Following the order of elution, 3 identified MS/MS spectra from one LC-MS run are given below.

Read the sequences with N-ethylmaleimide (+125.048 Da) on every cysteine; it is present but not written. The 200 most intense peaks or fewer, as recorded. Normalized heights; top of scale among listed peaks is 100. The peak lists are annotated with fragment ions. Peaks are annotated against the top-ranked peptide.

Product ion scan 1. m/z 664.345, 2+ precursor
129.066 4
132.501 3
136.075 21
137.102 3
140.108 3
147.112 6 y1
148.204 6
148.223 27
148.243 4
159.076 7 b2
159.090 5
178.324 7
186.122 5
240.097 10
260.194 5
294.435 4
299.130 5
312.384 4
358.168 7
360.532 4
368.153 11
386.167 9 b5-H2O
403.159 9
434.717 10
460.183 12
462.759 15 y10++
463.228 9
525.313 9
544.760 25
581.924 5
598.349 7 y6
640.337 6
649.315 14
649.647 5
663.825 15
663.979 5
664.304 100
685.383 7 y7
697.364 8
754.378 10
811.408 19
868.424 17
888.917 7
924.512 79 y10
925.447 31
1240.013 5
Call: SASSAPAASPSPAVK, good
Mods: none
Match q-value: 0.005

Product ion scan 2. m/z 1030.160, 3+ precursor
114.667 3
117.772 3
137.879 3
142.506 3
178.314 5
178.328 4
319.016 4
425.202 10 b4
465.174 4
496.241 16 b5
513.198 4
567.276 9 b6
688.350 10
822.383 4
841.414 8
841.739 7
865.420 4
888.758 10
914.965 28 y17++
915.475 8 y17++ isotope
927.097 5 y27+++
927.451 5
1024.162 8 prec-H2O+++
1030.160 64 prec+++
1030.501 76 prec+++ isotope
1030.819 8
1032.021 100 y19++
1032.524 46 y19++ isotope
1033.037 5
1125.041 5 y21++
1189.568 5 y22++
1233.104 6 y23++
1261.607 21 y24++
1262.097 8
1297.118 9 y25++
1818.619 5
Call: (pyro)-QVVDAAGSEADPHPVGALTAADRDTWTQAR, good
Mods: cyclisation to pyroglutamate on the N-terminus
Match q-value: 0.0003

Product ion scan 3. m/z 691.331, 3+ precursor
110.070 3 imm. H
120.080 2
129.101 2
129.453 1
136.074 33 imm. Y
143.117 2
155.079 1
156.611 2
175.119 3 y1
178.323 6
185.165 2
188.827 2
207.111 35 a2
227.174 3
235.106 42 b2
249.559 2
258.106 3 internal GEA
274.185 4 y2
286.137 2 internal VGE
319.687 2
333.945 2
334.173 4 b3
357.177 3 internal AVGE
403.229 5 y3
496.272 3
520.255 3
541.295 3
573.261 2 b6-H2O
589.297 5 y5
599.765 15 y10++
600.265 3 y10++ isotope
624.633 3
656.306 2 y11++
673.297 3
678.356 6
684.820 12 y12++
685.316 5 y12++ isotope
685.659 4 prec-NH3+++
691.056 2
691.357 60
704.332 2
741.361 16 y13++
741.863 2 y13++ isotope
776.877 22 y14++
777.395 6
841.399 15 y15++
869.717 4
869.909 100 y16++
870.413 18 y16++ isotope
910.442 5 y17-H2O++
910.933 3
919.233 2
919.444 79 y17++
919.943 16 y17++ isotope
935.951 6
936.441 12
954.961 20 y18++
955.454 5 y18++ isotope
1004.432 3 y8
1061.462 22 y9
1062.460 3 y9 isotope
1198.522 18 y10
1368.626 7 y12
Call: YAVGEALGIHGWNDADEVR, firm
Mods: none
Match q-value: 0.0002

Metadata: Species in the dataset: Yarrowia lipolytica and Rhodotorula toruloides. Sample details: strain: IFO0880; material: cells; method: label-free data-dependent acquisition, Orbitrap Fusion Lumos. Proteins were subjected to digestion with trypsin. The data were collected using HCD fragmentation.